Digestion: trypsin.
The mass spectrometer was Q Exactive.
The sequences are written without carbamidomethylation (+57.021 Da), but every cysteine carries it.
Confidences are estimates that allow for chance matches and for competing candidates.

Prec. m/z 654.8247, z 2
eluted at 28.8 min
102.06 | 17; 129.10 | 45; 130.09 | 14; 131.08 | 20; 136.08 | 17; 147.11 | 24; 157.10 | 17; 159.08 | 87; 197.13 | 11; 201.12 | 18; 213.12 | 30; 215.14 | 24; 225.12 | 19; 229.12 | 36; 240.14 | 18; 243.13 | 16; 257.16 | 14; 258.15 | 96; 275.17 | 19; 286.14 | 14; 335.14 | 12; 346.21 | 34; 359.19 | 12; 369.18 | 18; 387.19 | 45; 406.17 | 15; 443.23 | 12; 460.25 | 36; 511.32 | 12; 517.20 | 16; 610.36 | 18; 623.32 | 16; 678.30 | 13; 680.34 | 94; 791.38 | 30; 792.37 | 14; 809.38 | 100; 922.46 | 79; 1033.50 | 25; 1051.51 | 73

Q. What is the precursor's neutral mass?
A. 1307.635 Da; that is (m/z − 1.00728) times 2.

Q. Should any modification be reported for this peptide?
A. No, there is none to report.

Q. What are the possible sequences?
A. TGVELEGYNAQK (confident, 99%)

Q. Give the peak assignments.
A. y7 at 809.38, b3 at 258.15, y6 at 680.34, b2 at 159.08, y8 at 922.46, y9 at 1051.51, b4 at 387.19, y1-H2O at 129.10, int. VE at 229.12, y4 at 460.25, y3 at 346.21, y7-H2O at 791.38, y9-H2O at 1033.50, y1 at 147.11, int. EL-CO at 215.14, a2 at 131.08, y2 at 275.17, int. EL-H2O at 225.12, b3-H2O at 240.14, int. VE-CO at 201.12, b4-H2O at 369.18, int. GV at 157.10, immonium Y at 136.08, immonium E at 102.06, int. EL at 243.13, y5 at 623.32, int. GYNA at 406.17, y1-NH3 at 130.09, y2-H2O at 257.16, int. GVE at 286.14, a4 at 359.19, int. GYN at 335.14, y4-NH3 at 443.23

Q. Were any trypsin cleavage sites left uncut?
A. Missed sites: 0.

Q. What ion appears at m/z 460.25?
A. m/z 460.25 is y4: the last 4 residues (NAQK), charge 1+.

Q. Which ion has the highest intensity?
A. mz=809.38; ion=y7; description=the last 7 residues (EGYNAQK), charge 1+